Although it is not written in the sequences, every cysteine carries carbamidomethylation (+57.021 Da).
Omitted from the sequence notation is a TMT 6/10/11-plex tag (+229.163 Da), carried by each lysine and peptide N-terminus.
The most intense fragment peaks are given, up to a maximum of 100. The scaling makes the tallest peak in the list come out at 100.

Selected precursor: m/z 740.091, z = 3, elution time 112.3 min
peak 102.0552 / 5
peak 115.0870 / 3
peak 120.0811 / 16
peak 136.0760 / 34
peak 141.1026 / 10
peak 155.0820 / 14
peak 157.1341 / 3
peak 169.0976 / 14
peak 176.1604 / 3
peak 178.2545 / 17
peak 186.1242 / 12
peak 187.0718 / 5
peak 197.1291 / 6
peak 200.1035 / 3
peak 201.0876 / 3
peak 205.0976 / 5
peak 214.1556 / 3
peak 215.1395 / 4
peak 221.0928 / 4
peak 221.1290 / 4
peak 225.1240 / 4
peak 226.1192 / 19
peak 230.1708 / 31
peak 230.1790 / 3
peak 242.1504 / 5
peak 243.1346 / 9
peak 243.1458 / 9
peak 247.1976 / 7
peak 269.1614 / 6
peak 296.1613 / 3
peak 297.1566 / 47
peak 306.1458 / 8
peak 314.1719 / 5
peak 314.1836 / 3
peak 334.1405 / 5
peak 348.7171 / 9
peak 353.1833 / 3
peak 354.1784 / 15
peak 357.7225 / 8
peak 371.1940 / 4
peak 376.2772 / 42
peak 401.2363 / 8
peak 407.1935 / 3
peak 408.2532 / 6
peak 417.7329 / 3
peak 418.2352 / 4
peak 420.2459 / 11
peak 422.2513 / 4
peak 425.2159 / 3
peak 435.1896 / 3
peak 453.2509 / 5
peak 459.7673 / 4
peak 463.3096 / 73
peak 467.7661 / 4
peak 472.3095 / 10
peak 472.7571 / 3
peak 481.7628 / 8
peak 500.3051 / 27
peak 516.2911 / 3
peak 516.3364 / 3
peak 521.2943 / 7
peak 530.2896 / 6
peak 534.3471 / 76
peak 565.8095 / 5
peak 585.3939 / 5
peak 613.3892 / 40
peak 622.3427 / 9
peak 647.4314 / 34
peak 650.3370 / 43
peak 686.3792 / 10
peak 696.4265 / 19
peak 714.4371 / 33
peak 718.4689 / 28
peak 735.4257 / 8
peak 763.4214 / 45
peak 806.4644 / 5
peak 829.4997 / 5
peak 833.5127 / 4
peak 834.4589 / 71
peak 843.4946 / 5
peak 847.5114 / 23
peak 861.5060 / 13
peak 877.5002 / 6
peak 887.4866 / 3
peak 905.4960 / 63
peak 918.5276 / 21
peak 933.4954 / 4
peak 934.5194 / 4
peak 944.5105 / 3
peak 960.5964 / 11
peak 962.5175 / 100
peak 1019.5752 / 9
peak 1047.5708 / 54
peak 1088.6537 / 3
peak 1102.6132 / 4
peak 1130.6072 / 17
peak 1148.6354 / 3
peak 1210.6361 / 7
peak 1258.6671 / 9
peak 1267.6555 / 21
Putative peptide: W[+3.9949]TEIAAGPAQLEALASK [0.90]
PTMs: oxidation to kynurenine on W1; Molecular formula: C94[13C]8H166N22[15N]2O30; Explained intensity: 63%; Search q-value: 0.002; From protein: Aliphatic sulfonates family ABC transporter, periplsmic ligand-binding protein (Dhaf_3641, B8FQX1); Taxon: Desulfitobacterium hafniense; Measured neutral mass: 2217.251 Da
Explained peaks: 102.0552 -> imm E | 141.1026 -> int. PA-CO | 155.0820 -> int. GP | 169.0976 -> int. PA | 200.1035 -> int. AQ | 201.0876 -> int. EA | 214.1556 -> int. QL-CO | 215.1395 -> int. EI-CO | 225.1240 -> int. EI-H2O | 226.1192 -> int. AGP | 230.1708 -> whole tag | 242.1504 -> int. QL | 243.1346 -> int. EI | 296.1613 -> int. EIA-H2O | 297.1566 -> int. PAQ | 314.1719 -> int. EIA | 353.1833 -> int. QLE-H2O | 354.1784 -> int. GPAQ | 371.1940 -> int. QLE | 376.2772 -> y1 | 420.2459 -> b1 | 463.3096 -> y2 | 516.3364 -> y3-H2O | 521.2943 -> b2 | 534.3471 -> y3 | 622.3427 -> a3 | 647.4314 -> y4 | 650.3370 -> b3 | 718.4689 -> y5 | 735.4257 -> a4 | 763.4214 -> b4 | 806.4644 -> a5 | 829.4997 -> y6-H2O | 834.4589 -> b5 | 847.5114 -> y6 | 877.5002 -> a6 | 887.4866 -> b6-H2O | 905.4960 -> b6 | 934.5194 -> a7 | 944.5105 -> b7-H2O | 960.5964 -> y7 | 962.5175 -> b7 | 1088.6537 -> y8 | 1102.6132 -> a9 | 1130.6072 -> b9 | 1258.6671 -> b10

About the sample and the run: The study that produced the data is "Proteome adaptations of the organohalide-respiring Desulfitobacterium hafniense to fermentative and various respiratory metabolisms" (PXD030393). Organism: Desulfitobacterium hafniense DCB-2. Experimental condition: strain: DCB-2; material: cells; extract: OFF-Gel peptide fraction; fraction: 02. Digestion was done with trypsin. Instrument: Orbitrap Fusion Lumos; fragmentation: HCD.